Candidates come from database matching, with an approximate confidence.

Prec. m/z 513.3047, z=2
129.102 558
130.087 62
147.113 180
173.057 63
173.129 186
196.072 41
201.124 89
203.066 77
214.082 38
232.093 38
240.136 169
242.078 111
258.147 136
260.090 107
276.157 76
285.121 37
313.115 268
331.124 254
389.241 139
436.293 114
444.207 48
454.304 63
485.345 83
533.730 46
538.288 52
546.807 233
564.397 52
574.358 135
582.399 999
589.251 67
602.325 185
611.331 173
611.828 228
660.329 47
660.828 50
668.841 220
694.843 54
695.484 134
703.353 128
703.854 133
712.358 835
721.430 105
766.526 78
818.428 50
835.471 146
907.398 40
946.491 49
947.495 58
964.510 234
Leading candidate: DGSAIPPLKK
Estimated probability: 0.99
Close rivals: none in contention
Mods: none
Share of listed intensity explained: 41%
Order taken from the database: D1-G2, P7-K9
Identified fragments: 147.113 [y1], 485.345 [y4], 582.399 [y5], 695.484 [y6], 766.526 [y7], 173.057 [b2], 260.090 [b3], 331.124 [b4], 444.207 [b5], 129.102 [y1-H2O], 130.087 [y1-NH3], 242.078 [b3-H2O], 313.115 [b4-H2O], 232.093 [a3], 436.293 [int. PPLK]
Looks chimeric with: ISDEKENFGKLEK [z=3] - 201.124 [b2], 276.157 [y2], 389.241 [y3], 574.358 [y5], 721.430 [y6], 835.471 [y7], 964.510 [y8]

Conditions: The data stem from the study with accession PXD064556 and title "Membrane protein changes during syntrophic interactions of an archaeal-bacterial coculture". Organisms in this study: Nitratidesulfovibrio vulgaris str. Hildenborough and Methanococcus maripaludis S2. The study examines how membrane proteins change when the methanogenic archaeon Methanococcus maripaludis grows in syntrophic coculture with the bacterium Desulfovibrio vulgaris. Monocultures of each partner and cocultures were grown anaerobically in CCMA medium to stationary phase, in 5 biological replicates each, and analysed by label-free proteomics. Sample details: treatment: monoculture; material: whole cells; medium: CCMA medium, anaerobic, 37 °C; time: stationary phase. The digest was prepared with trypsin. Spectra were acquired by HCD fragmentation; the instrument was Orbitrap Exploris 480.